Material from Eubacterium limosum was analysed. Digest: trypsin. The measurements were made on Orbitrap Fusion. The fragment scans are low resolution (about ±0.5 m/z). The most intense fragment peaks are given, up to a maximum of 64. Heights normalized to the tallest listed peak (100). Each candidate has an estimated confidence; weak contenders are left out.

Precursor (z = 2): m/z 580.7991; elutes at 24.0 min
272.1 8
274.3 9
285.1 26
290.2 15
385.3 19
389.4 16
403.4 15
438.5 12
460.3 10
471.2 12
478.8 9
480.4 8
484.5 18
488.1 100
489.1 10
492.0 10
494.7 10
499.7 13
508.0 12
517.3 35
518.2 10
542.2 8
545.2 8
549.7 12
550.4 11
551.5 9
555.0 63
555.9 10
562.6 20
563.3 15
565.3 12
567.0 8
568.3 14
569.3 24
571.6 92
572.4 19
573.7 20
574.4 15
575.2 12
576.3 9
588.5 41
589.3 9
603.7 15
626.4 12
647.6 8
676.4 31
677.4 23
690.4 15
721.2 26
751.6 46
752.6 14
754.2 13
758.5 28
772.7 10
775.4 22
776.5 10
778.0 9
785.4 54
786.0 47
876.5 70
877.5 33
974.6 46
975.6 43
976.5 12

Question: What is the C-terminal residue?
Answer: The residue is arginine (R).

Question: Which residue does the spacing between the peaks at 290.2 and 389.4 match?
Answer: The separation is 99.2, consistent with valine (V) at residue mass 99.1.

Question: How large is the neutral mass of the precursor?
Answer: Applying (m/z − 1.00728) × 2 yields 1159.584 Da.

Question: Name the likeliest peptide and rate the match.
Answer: SVSEGLAQVDR (near certain)

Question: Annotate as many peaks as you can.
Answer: 274.3 -> b3; 290.2 -> y2; 385.3 -> b4-H2O; 389.4 -> y3; 403.4 -> b4; 460.3 -> b5; 488.1 -> y9²⁺; 517.3 -> y4; 518.2 -> y4+i; 571.6 -> p-H2O²⁺; 588.5 -> y5; 589.3 -> y5+i; 626.4 -> b7-H2O; 758.5 -> y7; 974.6 -> y9

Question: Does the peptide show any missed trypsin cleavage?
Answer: No site was missed.

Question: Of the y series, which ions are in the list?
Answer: y2, y3, y4, y5, y7 and y9.